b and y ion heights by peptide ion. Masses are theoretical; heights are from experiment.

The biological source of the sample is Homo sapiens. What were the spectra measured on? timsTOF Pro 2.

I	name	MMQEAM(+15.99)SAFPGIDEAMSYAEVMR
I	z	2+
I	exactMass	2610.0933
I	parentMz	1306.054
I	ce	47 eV
#Ion m/z,relative abundance,Ion
520.189,100,b4
534.270,98,y4
605.308,51,y5
738.262,70,b6
825.294,78,b7
1043.400,72,b9

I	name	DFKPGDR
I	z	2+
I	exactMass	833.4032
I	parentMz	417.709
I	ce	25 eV
#Ion m/z,relative abundance,Ion
263.103,3,b2
347.167,7,y3
391.198,6,b3
444.220,100,y4
488.250,4,b4
545.272,7,b5
572.315,20,y5
660.299,5,b6
719.383,4,y6

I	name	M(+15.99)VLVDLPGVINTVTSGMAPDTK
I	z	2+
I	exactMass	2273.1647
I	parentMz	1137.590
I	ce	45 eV
#Ion m/z,relative abundance,Ion
360.195,76,b3
459.264,88,b4
460.240,14,y4
531.277,33,y5
574.291,100,b5
662.318,78,y6
687.375,98,b6
719.339,34,y7
784.427,57,b7
806.371,13,y8
841.449,42,b8
907.419,90,y9
940.517,28,b9
1006.487,13,y10
1053.601,29,b10
1107.535,29,y11
1167.644,34,b11
1221.578,72,y12
1334.662,12,y13
1555.840,34,b15
1587.805,27,y16

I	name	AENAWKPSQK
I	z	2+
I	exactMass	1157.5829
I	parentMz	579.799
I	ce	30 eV
#Ion m/z,relative abundance,Ion
275.171,48,y2
315.130,38,b3
362.203,8,y3
386.167,19,b4
459.256,100,y4
572.246,38,b5
587.351,27,y5
700.341,45,b6
773.430,34,y6
844.468,8,y7
884.426,54,b8
958.510,52,y8
1012.485,19,b9

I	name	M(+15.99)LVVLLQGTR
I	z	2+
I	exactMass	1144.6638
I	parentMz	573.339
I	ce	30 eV
#Ion m/z,relative abundance,Ion
261.127,18,b2
276.167,14,y2
333.188,16,y3
360.195,54,b3
459.264,12,b4
461.247,18,y4
572.348,16,b5
574.331,58,y5
685.432,9,b6
687.415,44,y6
786.483,100,y7
813.490,13,b7
885.552,36,y8
998.636,12,y9

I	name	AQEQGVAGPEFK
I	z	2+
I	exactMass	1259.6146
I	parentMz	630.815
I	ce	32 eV
#Ion m/z,relative abundance,Ion
294.181,24,y2
329.146,41,b3
423.224,32,y3
457.204,39,b4
514.226,26,b5
520.277,35,y4
577.298,79,y5
613.294,28,b6
648.335,86,y6
684.331,62,b7
741.353,22,b8
747.404,21,y7
804.425,100,y8
932.484,40,y9
967.448,26,b10
1061.526,72,y10

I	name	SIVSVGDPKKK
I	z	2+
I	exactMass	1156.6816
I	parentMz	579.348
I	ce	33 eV
#Ion m/z,relative abundance,Ion
300.192,50,b3
387.224,82,b4
500.355,97,y4
543.314,24,b6
658.341,77,b7
672.404,61,y6
771.472,68,y7
858.504,47,y8
957.573,100,y9

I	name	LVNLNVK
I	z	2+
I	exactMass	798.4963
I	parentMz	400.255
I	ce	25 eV
#Ion m/z,relative abundance,Ion
246.181,12,y2
327.203,12,b3
360.224,13,y3
440.287,4,b4
473.308,18,y4
587.351,100,y5
686.420,50,y6

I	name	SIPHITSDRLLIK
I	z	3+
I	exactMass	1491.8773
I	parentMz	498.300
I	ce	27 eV
#Ion m/z,relative abundance,Ion
260.197,7,y2
422.766,5,y7++
473.290,5,y8++
529.832,10,y9++
560.809,9,b10++
598.362,42,y10++
617.351,4,b11++
642.466,2,y5
646.888,100,y11++
673.893,9,b12++
703.430,2,y12++
757.493,1,y6
844.525,4,y7
851.426,6,b8
945.573,19,y8
1058.657,8,y9
1195.716,9,y10

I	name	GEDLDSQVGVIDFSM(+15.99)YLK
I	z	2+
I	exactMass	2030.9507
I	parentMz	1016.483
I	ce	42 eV
#Ion m/z,relative abundance,Ion
302.098,86,b3
415.182,81,b4
423.260,64,y3
530.209,17,b5
617.241,86,b6
657.328,91,y5
745.300,75,b7
804.396,80,y6
844.368,73,b8
901.390,56,b9
919.423,100,y7
1000.458,81,b10
1032.507,33,y8
1113.542,77,b11
1131.575,95,y9
1188.597,92,y10
1287.665,16,y11
1375.638,69,b13

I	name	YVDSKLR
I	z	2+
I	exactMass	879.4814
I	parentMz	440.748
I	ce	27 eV
#Ion m/z,relative abundance,Ion
378.166,15,b3
416.298,20,y3
503.330,74,y4
618.357,100,y5
706.377,20,b6
717.425,59,y6

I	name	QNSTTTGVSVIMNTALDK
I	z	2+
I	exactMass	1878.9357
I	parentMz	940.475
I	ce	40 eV
#Ion m/z,relative abundance,Ion
262.140,40,y2
330.141,82,b3
375.224,94,y3
431.188,61,b4
446.261,21,y4
532.236,53,b5
547.309,100,y5
633.284,88,b6
661.352,53,y6
690.305,71,b7
789.374,65,b8
792.392,91,y7
905.476,73,y8
975.474,52,b10
1004.544,86,y9
1088.558,25,b11
1091.577,38,y10
1190.645,59,y11
1219.599,32,b12
1247.666,27,y12
1348.714,60,y13
1449.762,38,y14
1505.726,37,b15
1637.841,78,y16

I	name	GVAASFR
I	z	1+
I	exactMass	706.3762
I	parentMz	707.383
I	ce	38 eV
#Ion m/z,relative abundance,Ion
228.134,77,b3
299.171,73,b4
480.257,100,y4
533.272,44,b6
551.294,79,y5